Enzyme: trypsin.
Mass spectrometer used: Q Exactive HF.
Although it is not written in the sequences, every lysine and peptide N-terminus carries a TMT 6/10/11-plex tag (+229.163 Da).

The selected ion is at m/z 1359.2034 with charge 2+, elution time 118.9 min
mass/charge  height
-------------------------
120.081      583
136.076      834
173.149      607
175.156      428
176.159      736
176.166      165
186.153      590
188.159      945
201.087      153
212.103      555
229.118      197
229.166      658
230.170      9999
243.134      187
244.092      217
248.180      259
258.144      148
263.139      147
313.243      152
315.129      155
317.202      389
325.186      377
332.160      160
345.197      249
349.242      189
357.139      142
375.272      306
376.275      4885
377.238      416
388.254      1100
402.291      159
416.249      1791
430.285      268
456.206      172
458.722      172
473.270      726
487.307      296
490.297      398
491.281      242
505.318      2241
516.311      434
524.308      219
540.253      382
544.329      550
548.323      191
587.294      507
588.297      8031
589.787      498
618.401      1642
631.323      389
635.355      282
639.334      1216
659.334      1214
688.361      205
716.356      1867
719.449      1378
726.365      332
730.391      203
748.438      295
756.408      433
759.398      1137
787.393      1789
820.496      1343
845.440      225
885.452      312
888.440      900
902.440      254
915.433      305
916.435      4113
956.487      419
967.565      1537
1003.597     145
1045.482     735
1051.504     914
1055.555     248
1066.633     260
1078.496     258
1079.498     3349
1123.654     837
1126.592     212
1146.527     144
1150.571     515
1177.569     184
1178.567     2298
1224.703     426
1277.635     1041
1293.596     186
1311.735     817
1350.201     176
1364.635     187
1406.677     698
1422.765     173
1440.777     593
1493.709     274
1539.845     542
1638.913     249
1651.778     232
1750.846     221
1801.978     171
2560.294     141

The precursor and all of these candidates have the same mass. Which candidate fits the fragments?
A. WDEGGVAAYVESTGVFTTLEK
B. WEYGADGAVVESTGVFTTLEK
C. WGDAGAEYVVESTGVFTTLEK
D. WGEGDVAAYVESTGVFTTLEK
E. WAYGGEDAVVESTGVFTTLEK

Candidate C, WGDAGAEYVVESTGVFTTLEK.

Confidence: 0.99
What each peak is: {"immonium F": 120.081, "immonium Y": 136.076, "int. AE": 201.087, "int. VE": 229.118, "intact tag": 230.170, "int. LE": 243.134, "int. GDA": 244.092, "int. TGV": 258.144, "int. YV": 263.139, "int. DAGA": 315.129, "y1": 376.275, "a1": 388.254, "b1": 416.249, "b2": 473.270, "y2-18": 487.307, "y2": 505.318, "b3": 588.297, "y3": 618.401, "b4": 659.334, "a5": 688.361, "b5": 716.356, "y4": 719.449, "a6": 759.398, "b6": 787.393, "y5": 820.496, "a7": 888.440, "b7": 916.435, "y6": 967.565, "a8": 1051.504, "y7": 1066.633, "b8": 1079.498, "y8": 1123.654, "a9": 1150.571, "b9": 1178.567, "y9": 1224.703, "b10": 1277.635, "y10": 1311.735, "parent-18^2": 1350.201, "b11": 1406.677, "y11-18": 1422.765, "y11": 1440.777, "b12": 1493.709, "y12": 1539.845, "y13": 1638.913, "b14": 1651.778, "b15": 1750.846, "y14": 1801.978}